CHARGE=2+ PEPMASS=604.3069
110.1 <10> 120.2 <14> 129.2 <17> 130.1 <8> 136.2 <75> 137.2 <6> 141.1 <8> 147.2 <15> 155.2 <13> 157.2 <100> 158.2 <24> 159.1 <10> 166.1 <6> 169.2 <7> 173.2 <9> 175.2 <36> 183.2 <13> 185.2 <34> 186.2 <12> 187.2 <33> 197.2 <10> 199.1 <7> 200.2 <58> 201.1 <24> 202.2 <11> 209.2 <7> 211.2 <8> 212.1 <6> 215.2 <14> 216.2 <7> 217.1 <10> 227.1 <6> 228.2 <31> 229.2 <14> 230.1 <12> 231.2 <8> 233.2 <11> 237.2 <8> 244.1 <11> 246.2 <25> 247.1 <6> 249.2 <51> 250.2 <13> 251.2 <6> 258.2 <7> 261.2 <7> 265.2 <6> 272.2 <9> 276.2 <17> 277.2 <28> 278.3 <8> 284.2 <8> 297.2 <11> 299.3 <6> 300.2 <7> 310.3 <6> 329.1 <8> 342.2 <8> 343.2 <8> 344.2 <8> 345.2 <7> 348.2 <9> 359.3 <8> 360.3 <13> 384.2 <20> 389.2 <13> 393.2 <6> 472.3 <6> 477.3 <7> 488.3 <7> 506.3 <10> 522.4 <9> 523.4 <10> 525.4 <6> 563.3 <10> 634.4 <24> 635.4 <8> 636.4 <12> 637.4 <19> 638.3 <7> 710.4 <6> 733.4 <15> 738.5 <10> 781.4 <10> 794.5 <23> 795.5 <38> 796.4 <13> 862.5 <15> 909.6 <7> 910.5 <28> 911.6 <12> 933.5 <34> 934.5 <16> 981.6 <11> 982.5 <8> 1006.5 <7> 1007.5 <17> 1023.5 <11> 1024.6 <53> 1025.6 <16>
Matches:
  ALNDGTNYIAR, 99%
Molecular formula: C51H82N16O18 | Theoretical neutral mass: 1206.5993 Da | Matched intensity: 26% | Backbone bonds with an ion: 8 of 10 | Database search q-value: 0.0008 | Source protein: Alpha-2-macroglobulin receptor-associated protein (411533, A0A7M7R552) | Location: 140-150 | Measured neutral mass: 1206.599 Da | Order taken from the database: A1-L2, G5-T6
Labelled peaks:
157.2 → a2
136.2 → Y immonium
175.2 → y1
185.2 → b2
228.2 → y2-H2O
246.2 → y2
794.5 → y7
636.4 → y5
1023.5 → y9
522.4 → y4
342.2 → y3-NH3
359.3 → y3
909.6 → y8
1006.5 → y9-NH3
299.3 → b3

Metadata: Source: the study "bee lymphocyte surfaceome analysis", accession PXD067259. Species sampled: Apis mellifera. Conditions of this sample: material: hemocytes; extract: cell-surface tryptic shaving peptides. Protease for the digest: trypsin. The instrument was Orbitrap Exploris 240, and the fragmentation method was HCD. Expect fragment mass errors of up to 0.5 m/z.